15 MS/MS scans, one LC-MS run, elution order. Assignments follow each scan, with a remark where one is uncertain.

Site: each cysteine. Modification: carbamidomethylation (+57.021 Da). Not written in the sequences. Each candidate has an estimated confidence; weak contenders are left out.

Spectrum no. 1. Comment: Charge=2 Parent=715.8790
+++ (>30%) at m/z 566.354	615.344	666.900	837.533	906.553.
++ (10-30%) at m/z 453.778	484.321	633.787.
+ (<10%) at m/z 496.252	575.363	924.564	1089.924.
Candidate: SNPKS[Phospho]PQKPIVR [good]
PTMs: phosphorylation on S5
Error: -0.6 ppm
Backbone bonds with an ion: 3 of 11
From protein: Serine/threonine-protein kinase B-raf (BRAF, P15056)
Protein positions: 147-158
Residues the ladder does not order: S1-N2, P3-S5, P6-K8, P9-R12
Matched peaks: 837.533 = y7 | 666.900 = precursor-H3PO4^2 | 906.553 = y8-H3PO4 | 566.354 = y10-H3PO4^2 | 615.344 = y10^2 | 453.778 = y8-H3PO4^2 | 484.321 = y4 | 496.252 = b5-H3PO4

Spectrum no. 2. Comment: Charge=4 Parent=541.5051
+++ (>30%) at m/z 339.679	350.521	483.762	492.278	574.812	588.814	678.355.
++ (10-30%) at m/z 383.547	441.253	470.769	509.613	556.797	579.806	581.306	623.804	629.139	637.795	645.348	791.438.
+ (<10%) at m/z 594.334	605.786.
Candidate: VRANS[Phospho]KSEGS[Phospho]PVLPHEPAK [speculative]; else VRANSKS[Phospho]EGS[Phospho]PVLPHEPAK [speculative]; else VRANS[Phospho]KS[Phospho]EGSPVLPHEPAK [speculative]
Too few site-determining ions to place the modification firmly.
Matched peaks under the best match: 678.355 = y6 | 339.679 = y6^2 | 637.795 = b12-H3PO4^2 | 791.438 = y7 | 581.306 = y5 | 441.253 = b4

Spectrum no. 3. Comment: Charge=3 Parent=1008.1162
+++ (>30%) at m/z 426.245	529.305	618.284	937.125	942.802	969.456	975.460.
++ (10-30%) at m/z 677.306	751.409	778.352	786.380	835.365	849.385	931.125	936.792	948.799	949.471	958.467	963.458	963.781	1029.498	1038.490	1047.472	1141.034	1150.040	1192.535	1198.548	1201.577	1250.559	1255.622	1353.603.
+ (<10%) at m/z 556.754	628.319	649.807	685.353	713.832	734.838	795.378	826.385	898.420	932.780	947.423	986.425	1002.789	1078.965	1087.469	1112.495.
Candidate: RS[Phospho]SLPLDHGSPAQENPESEKSS[Phospho]PAVSR [speculative]; else RSS[Phospho]LPLDHGSPAQENPESEKSS[Phospho]PAVSR [speculative]; else RS[Phospho]SLPLDHGSPAQENPESEKS[Phospho]SPAVSR [speculative]; else RSS[Phospho]LPLDHGSPAQENPESEKS[Phospho]SPAVSR [speculative]
Too few site-determining ions to place the modification firmly.
From protein: DENN domain-containing protein 4C (DENND4C, Q5VZ89)
Protein positions: 1276-1302
Matched peaks under the best match: 975.460 = precursor-H3PO4^3 | 529.305 = y5 | 426.245 = b4-H3PO4 | 1255.622 = y12-H3PO4 | 1353.603 = y12 | 1198.548 = b22-H3PO4^2 | 849.385 = b7 | 751.409 = b7-H3PO4 | 786.380 = b15-H3PO4^2 | 677.306 = y12^2 | 835.365 = b15^2 | 778.352 = b14^2 | 1192.535 = y22-H2O^2 | 1038.490 = y20-H3PO4^2 | 1087.469 = y20^2 | 1078.965 = y20-NH3^2 | 628.319 = y12-H3PO4^2 | 1112.495 = b10-H2O | 649.807 = b12^2 | 685.353 = y7-H3PO4 | 556.754 = b10-H2O^2 | 713.832 = b13^2

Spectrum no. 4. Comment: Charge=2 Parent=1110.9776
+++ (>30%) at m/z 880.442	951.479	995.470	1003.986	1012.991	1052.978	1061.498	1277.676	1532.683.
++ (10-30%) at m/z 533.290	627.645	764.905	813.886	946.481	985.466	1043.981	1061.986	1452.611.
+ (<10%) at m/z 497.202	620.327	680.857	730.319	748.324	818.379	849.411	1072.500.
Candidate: DGPSS[Phospho]APAT[Phospho]PTKAPYSPTTSK [tentative]; else DGPS[Phospho]SAPAT[Phospho]PTKAPYSPTTSK [speculative]
Too few site-determining ions to place the modification firmly.
From protein: Deubiquitinating protein VCPIP1 (VCPIP1, Q96JH7)
Protein positions: 753-773
Matched peaks under the best match: 1277.676 = y12 | 880.442 = y8 | 951.479 = y9 | 533.290 = y5 | 1061.986 = precursor-H3PO4^2 | 764.905 = y15-H3PO4^2 | 813.886 = y15^2 | 849.411 = y16^2 | 680.857 = y13-H3PO4^2 | 620.327 = y6 | 497.202 = b6-H3PO4

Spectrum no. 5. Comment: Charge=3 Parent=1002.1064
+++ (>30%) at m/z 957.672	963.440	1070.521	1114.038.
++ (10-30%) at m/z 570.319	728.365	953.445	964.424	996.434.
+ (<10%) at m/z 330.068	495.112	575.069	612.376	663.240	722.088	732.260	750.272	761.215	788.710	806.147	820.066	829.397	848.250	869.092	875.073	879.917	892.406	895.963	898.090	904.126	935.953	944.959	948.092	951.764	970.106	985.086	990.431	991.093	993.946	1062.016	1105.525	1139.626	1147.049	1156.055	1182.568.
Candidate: QS[Phospho]SEEHSPNGLTSDNSDGQGERPLNLR [tentative]; else QSS[Phospho]EEHSPNGLTSDNSDGQGERPLNLR [speculative]
Too few site-determining ions to place the modification firmly.
From protein: NGFI-A-binding protein 1 (NAB1, Q13506)
Protein positions: 401-427
Matched peaks under the best match: 1070.521 = y20^2 | 1114.038 = y21^2 | 570.319 = y10^2 | 728.365 = y13^2 | 996.434 = precursor-NH3^3 | 1182.568 = y22^2 | 879.917 = y16^2 | 1062.016 = y20-NH3^2 | 495.112 = b4-NH3 | 829.397 = y15^2 | 1139.626 = y10 | 1105.525 = y21-NH3^2 | 612.376 = y5 | 848.250 = b7-NH3 | 761.215 = b6-NH3

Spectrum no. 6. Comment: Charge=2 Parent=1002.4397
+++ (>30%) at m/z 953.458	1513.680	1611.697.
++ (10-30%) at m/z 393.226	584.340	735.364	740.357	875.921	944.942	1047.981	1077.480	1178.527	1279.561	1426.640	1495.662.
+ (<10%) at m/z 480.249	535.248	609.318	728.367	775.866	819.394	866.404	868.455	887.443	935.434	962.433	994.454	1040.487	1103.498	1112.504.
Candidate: GVHVSFTTGST[Phospho]DSLASDSR [tentative]; else GVHVSFTTGS[Phospho]TDSLASDSR [tentative]; else GVHVSFTT[Phospho]GSTDSLASDSR [speculative]
Too few site-determining ions to place the modification firmly.
From protein: Inactive tyrosine-protein kinase PRAG1 (PRAG1, Q86YV5)
Protein positions: 750-768
Matched peaks under the best match: 1513.680 = y15-H3PO4 | 953.458 = precursor-H3PO4^2 | 1279.561 = y13-H3PO4 | 1178.527 = y12-H3PO4 | 1426.640 = y14-H3PO4 | 393.226 = b4 | 1077.480 = y11-H3PO4 | 735.364 = y7 | 480.249 = b5 | 866.404 = b18-H3PO4^2 | 535.248 = y5 | 609.318 = b6-H2O | 728.367 = b7

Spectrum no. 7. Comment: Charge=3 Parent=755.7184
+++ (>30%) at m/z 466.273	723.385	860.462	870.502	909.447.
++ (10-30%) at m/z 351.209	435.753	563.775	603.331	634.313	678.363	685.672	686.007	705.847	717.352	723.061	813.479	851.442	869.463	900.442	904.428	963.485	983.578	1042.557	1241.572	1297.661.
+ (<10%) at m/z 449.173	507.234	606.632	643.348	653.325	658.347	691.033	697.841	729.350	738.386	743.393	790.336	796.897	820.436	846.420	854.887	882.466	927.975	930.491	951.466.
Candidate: KLASQGDS[Phospho]ISSQLGPIHPPPR [tentative]; else KLASQGDSISS[Phospho]QLGPIHPPPR [speculative]; else KLASQGDSIS[Phospho]SQLGPIHPPPR [speculative]; else KLAS[Phospho]QGDSISSQLGPIHPPPR [speculative]
Too few site-determining ions to place the modification firmly.
From protein: Far upstream element-binding protein 2 (KHSRP, Q92945)
Protein positions: 122-142
Matched peaks under the best match: 466.273 = y4 | 870.502 = y8 | 851.442 = b17-H3PO4^2 | 723.061 = precursor-H3PO4^3 | 963.485 = y19-H3PO4^2 | 983.578 = y9 | 813.479 = y7 | 900.442 = b17^2 | 603.331 = y5 | 435.753 = y8^2 | 1297.661 = b13-H3PO4 | 927.975 = y18-H3PO4^2 | 643.348 = y12^2 | 820.436 = y16-H3PO4^2 | 882.466 = b9-H3PO4

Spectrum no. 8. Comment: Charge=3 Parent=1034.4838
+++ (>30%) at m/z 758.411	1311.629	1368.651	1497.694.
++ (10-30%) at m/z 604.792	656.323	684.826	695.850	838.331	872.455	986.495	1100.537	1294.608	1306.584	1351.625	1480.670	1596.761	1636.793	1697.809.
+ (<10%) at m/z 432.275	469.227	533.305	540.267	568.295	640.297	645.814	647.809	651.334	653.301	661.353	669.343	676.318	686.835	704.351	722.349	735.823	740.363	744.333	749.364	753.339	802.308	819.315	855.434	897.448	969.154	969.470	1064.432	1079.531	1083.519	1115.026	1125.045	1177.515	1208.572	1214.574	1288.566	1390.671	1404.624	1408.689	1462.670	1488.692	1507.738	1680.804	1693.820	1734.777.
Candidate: S[Phospho]PGSNSKVPEIEVTVEGPNNNNPQTSAVR [fair]; else SPGSNS[Phospho]KVPEIEVTVEGPNNNNPQTSAVR [speculative]; else SPGS[Phospho]NSKVPEIEVTVEGPNNNNPQTSAVR [speculative]
Too few site-determining ions to place the modification firmly.
From protein: General transcription factor II-I (GTF2I, P78347)
Protein positions: 674-702
Matched peaks under the best match: 1368.651 = y13 | 1497.694 = y14 | 1311.629 = y12 | 758.411 = y7 | 1480.670 = y14-NH3 | 656.323 = y12^2 | 986.495 = y9 | 684.826 = y13^2 | 872.455 = y8 | 1697.809 = y16 | 1351.625 = y13-NH3 | 1596.761 = y15 | 1100.537 = y10 | 1294.608 = y12-NH3 | 744.333 = b14-H2O^2 | 740.363 = y14-H2O^2 | 533.305 = y5 | 653.301 = b12^2 | 676.318 = y13-NH3^2 | 1214.574 = y11 | 647.809 = y12-NH3^2 | 469.227 = int(PEIE) | 568.295 = int(PEIEV) | 969.470 = y9-NH3 | 1680.804 = y16-NH3 | 704.351 = b14-H3PO4^2 | 1404.624 = b13 | 1288.566 = b12-NH3 | 1390.671 = y26^2 | 753.339 = b14^2 | 749.364 = y14^2 | 661.353 = y6 | 669.343 = int(PEIEVT) | 640.297 = b7-H3PO4 | 1083.519 = y10-NH3 | 855.434 = y8-NH3

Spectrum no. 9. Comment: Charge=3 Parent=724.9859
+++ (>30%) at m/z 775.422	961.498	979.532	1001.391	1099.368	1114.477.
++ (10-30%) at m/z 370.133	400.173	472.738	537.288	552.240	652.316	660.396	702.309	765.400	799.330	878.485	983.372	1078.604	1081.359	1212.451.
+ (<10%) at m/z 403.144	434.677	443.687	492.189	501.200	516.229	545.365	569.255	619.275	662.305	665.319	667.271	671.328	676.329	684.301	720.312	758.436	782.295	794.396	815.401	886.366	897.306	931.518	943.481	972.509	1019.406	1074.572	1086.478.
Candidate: RGTGQS[Phospho]DDSDIWDDTALIK [tentative]; else RGT[Phospho]GQSDDSDIWDDTALIK [speculative]
Too few site-determining ions to place the modification firmly.
From protein: Survival motor neuron protein (SMN1, Q16637)
Protein positions: 23-41
Matched peaks under the best match: 1001.391 = b10-H3PO4 | 961.498 = y8 | 1099.368 = b10 | 775.422 = y7 | 1114.477 = b11-H3PO4 | 1212.451 = b11 | 660.396 = y6 | 799.330 = b8-H3PO4 | 472.738 = y8-NH3^2 | 400.173 = b8-H3PO4^2 | 1081.359 = b10-H2O | 501.200 = b10-H3PO4^2 | 684.301 = b7-H3PO4 | 545.365 = y5 | 897.306 = b8 | 403.144 = int(DDTA) | 782.295 = b7 | 1074.572 = y9 | 443.687 = b9-H3PO4^2 | 886.366 = b9-H3PO4 | 943.481 = y8-H2O

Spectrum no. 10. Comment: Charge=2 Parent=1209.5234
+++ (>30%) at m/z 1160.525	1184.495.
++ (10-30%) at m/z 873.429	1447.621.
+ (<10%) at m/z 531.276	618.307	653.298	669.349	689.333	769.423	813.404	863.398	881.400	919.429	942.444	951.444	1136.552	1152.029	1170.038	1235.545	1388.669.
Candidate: SSEFEDFWRPPS[Phospho]PSASPASEK [good]
PTMs: phosphorylation on S12
Error: +4.5 ppm
Backbone bonds with an ion: 4 of 20
From protein: Zinc finger protein Gfi-1 (GFI1, Q99684)
Protein positions: 83-103
Residues the ladder does not order: S1-R9, P10-S12, P13-A15, P17-K21
Matched peaks: 1160.525 = precursor-H3PO4^2 | 1184.495 = b9 | 1447.621 = b12-H3PO4 | 873.429 = y9 | 531.276 = y5 | 1136.552 = y12-H3PO4 | 618.307 = y6 | 813.404 = y15-H3PO4^2 | 942.444 = y10-H3PO4

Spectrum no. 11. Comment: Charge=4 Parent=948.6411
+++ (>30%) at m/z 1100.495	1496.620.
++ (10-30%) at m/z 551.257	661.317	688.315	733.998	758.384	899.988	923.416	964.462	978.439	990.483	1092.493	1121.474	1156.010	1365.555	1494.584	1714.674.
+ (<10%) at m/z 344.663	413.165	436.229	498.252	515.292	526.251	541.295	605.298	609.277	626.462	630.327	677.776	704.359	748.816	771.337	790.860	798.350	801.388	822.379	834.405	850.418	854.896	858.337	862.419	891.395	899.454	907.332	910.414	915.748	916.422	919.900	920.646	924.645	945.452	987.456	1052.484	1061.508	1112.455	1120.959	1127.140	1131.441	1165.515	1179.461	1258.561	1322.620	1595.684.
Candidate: WKGYDS[Phospho]EDDTWEPEQHLVNCEEYIHDFNR [tentative]; else WKGYDSEDDT[Phospho]WEPEQHLVNCEEYIHDFNR [speculative]
Too few site-determining ions to place the modification firmly.
From protein: Chromodomain Y-like protein (CDYL, Q9Y232)
Protein positions: 83-111
Matched peaks under the best match: 1100.495 = y17^2 | 1496.620 = y11 | 688.315 = y5 | 923.416 = y14^2 | 1156.010 = y18-H2O^2 | 1494.584 = b12-H3PO4 | 1365.555 = b11-H3PO4 | 733.998 = y17^3 | 978.439 = y15-H2O^2 | 551.257 = y4 | 964.462 = y7 | 801.388 = y6 | 1595.684 = y12 | 436.229 = y3 | 344.663 = y5^2 | 854.896 = y13^2 | 798.350 = y12^2 | 1179.461 = b10-H3PO4 | 748.816 = y11^2 | 987.456 = y15^2

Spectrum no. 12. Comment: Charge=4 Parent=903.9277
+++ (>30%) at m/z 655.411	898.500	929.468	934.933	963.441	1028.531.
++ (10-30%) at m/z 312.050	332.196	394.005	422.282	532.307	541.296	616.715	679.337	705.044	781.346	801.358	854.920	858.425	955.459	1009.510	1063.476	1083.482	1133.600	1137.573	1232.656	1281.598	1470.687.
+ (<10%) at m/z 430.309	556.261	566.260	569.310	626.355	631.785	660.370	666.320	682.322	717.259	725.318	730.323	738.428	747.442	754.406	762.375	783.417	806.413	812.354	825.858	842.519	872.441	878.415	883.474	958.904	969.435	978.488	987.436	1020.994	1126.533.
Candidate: KPPVPLDWAEVQSQGEETNAS[Phospho]DQQNEPQLGLK [tentative]; else KPPVPLDWAEVQS[Phospho]QGEETNASDQQNEPQLGLK [speculative]; else KPPVPLDWAEVQSQGEET[Phospho]NASDQQNEPQLGLK [speculative]
Too few site-determining ions to place the modification firmly.
From protein: SUMO-activating enzyme subunit 2 (UBA2, Q9UBT2)
Protein positions: 277-308
Matched peaks under the best match: 655.411 = y6 | 898.500 = y8 | 1133.600 = b10 | 1232.656 = b11 | 1083.482 = y19^2 | 422.282 = b4 | 1137.573 = y10-NH3 | 872.441 = b16-H2O^2 | 430.309 = y4 | 747.442 = b7 | 762.375 = y14-H3PO4^2

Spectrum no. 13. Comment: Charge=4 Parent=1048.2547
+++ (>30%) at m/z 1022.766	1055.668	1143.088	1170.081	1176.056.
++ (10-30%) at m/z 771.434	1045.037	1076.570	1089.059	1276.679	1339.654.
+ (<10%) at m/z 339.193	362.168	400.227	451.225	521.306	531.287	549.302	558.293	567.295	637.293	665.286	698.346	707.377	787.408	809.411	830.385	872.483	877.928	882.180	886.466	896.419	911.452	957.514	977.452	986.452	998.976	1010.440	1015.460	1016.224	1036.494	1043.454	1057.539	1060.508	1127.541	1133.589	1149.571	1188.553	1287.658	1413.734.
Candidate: T[Phospho]VSSPIPYTPSPSSSRPIS[Phospho]PGLSYASHTVGFTPPTSLTR [speculative]; else T[Phospho]VSSPIPYTPS[Phospho]PSSSRPISPGLSYASHTVGFTPPTSLTR [speculative]; else TVSS[Phospho]PIPY[Phospho]TPSPSSSRPISPGLSYASHTVGFTPPTSLTR [speculative]; else T[Phospho]VSSPIPYT[Phospho]PSPSSSRPISPGLSYASHTVGFTPPTSLTR [speculative]
Too few site-determining ions to place the modification firmly.
Matched peaks under the best match: 1076.570 = y10 | 1045.037 = y20^2 | 771.434 = y7 | 1276.679 = y12 | 872.483 = y8 | 1413.734 = y13 | 637.293 = a6 | 362.168 = int(PYT) | 665.286 = b6 | 707.377 = y13^2 | 911.452 = y17^2

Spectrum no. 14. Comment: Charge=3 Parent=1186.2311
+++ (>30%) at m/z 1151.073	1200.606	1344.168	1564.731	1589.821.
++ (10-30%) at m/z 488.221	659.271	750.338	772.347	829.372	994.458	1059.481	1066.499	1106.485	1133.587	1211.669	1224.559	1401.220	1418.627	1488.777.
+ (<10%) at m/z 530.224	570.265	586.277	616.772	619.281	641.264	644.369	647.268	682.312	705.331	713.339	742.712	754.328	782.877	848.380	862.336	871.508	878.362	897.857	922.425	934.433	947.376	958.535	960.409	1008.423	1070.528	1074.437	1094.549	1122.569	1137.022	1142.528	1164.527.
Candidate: S[Phospho]LSEMEIGMVVGGPEASAAATGGYGPVSGAVSGAKPGK [tentative]; else SLS[Phospho]EMEIGMVVGGPEASAAATGGYGPVSGAVSGAKPGK [tentative]
Too few site-determining ions to place the modification firmly.
From protein: Serum response factor (SRF, P11831)
Protein positions: 101-138
Matched peaks under the best match: 1344.168 = y31^2 | 1200.606 = y28^2 | 1151.073 = y27^2 | 1589.821 = y18 | 1488.777 = y17 | 1211.669 = y14 | 772.347 = b7-H3PO4 | 659.271 = b6-H3PO4 | 829.372 = b8-H3PO4 | 1059.481 = b10-H3PO4 | 960.409 = b9-H3PO4 | 958.535 = y11 | 1122.569 = y26^2 | 644.369 = y7 | 871.508 = y10 | 530.224 = b5-H3PO4

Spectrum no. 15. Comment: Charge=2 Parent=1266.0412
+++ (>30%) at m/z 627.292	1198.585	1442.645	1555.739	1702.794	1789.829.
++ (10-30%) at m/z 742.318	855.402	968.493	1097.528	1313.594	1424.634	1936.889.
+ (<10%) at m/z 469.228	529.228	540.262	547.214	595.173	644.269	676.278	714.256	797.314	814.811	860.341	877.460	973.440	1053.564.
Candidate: S[Phospho]PSQDFSFIEDTEILDSAMYR [tentative]; else SPS[Phospho]QDFSFIEDTEILDSAMYR [speculative]
Too few site-determining ions to place the modification firmly.
From protein: 182 kDa tankyrase-1-binding protein (TNKS1BP1, Q9C0C2)
Protein positions: 1552-1572
Matched peaks under the best match: 1442.645 = y12 | 1789.829 = y15 | 1702.794 = y14 | 1555.739 = y13 | 627.292 = y5 | 1198.585 = y10 | 1313.594 = y11 | 1936.889 = y16 | 855.402 = y7 | 968.493 = y8 | 1424.634 = y12-H2O | 742.318 = y6 | 1097.528 = y9 | 595.173 = b5 | 644.269 = b6-H3PO4 | 540.262 = y4 | 469.228 = y3

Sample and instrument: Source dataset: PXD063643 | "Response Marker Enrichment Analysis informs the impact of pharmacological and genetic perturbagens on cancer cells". Sample organism: Homo sapiens. Recorded for this sample: strain: P31/FUJ; material: acute myeloid leukaemia cell line cells; health: acute myeloid leukaemia; treatment: cytarabine; dose: 2 µM; time: 24 h; extract: phosphopeptide enrichment (TiO2). Cleaved with trypsin. Data acquired on Q Exactive.